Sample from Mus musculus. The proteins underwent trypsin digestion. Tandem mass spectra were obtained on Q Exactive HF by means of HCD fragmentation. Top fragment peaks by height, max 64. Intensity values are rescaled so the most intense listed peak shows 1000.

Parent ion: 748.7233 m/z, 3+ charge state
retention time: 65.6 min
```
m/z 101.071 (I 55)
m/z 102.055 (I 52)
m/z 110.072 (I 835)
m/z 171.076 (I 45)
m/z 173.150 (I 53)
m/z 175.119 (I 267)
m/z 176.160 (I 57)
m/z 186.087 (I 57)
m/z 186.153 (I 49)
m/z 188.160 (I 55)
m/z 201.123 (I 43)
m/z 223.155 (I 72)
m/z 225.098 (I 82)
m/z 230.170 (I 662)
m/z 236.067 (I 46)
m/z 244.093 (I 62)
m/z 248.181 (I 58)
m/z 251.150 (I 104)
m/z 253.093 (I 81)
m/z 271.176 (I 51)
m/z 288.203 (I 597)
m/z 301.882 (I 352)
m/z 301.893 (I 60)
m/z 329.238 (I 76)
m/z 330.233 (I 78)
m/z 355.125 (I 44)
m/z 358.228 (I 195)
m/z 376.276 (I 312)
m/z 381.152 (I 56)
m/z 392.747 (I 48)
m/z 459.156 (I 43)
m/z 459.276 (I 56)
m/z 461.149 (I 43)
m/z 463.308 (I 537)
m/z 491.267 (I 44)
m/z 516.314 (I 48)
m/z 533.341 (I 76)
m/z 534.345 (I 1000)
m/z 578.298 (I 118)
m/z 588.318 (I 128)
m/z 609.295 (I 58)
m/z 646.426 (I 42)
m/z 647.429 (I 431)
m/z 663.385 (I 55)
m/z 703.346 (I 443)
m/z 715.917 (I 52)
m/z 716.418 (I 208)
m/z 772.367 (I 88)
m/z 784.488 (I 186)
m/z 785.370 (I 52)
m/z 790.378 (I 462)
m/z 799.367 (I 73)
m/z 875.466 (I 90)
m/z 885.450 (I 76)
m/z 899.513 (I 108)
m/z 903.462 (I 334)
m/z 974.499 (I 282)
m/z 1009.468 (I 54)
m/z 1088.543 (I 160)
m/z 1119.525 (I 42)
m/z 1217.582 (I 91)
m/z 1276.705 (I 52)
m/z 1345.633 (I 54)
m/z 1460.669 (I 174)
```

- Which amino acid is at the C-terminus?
  Lysine, symbol K.

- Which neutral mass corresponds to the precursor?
  From (m/z − 1.00728) × 3 we get 2243.148 Da.

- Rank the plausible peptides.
  1. [TMT6plex]-QTEDSLANEQDHLASK[TMT6plex] - very strong

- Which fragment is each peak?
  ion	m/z
imm Q	101.071
imm E	102.055
imm H	110.072
AN internal	186.087
SL internal	201.123
y2-H2O++	223.155
DH-CO internal	225.098
cleaved tag	230.170
NE internal	244.093
HL internal	251.150
DH internal	253.093
a1	330.233
b1	358.228
y1	376.276
QDH internal	381.152
y5++	392.747
b2	459.276
y2	463.308
y3	534.345
b3	588.318
y4	647.429
b4	703.346
b5-H2O	772.367
y5	784.488
b5	790.378
b12++	799.367
a6	875.466
b6-H2O	885.450
y6	899.513
b6	903.462
b7	974.499
b8	1088.543
b9	1217.582
b10	1345.633
b11	1460.669

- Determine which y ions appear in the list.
  y1, y2, y3, y4, y5 and y6.

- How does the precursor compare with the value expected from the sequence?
  theoretical_mz=748.7218; error=+2.0 ppm.